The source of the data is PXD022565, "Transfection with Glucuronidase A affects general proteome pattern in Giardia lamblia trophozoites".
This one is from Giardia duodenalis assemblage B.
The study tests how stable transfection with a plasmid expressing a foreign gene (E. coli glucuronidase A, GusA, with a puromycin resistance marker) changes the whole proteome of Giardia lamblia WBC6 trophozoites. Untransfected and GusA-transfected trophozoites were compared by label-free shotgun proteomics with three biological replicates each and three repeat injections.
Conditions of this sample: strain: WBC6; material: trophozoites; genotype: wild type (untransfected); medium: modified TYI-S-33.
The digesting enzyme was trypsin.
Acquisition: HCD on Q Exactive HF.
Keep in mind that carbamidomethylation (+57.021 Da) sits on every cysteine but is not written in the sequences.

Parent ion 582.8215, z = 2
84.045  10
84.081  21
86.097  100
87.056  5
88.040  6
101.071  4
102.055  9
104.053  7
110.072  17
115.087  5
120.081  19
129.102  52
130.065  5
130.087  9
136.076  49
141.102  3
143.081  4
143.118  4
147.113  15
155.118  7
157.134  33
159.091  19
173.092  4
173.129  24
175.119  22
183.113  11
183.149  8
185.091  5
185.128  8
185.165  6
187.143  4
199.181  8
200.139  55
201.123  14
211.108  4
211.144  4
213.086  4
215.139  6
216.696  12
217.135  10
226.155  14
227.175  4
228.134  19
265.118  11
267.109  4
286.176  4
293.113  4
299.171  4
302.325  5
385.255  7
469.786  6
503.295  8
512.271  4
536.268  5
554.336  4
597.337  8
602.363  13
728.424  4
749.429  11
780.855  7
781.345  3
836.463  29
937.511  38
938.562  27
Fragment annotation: 86.097 -> imm. L/I, 87.056 -> a1, 120.081 -> imm. F, 175.119 -> y1, 200.139 -> a2, 211.108 -> b2-NH3, 228.134 -> b2, 503.295 -> y4, 602.363 -> y5, 749.429 -> y6, 836.463 -> y7, 937.511 -> y8
Best candidate: NLTSFVNTIR
Est. probability: 0.99
Other candidates: n/a
PTMs: none
Chemical formula: C51H85N15O16
Monoisotopic mass: 1163.6299 Da
Mass error: -1.2 ppm
Share of listed intensity explained: 38%
Precursor neutral mass: 1163.628 Da
Order not shown by the fragments: N1-L2, N7-I9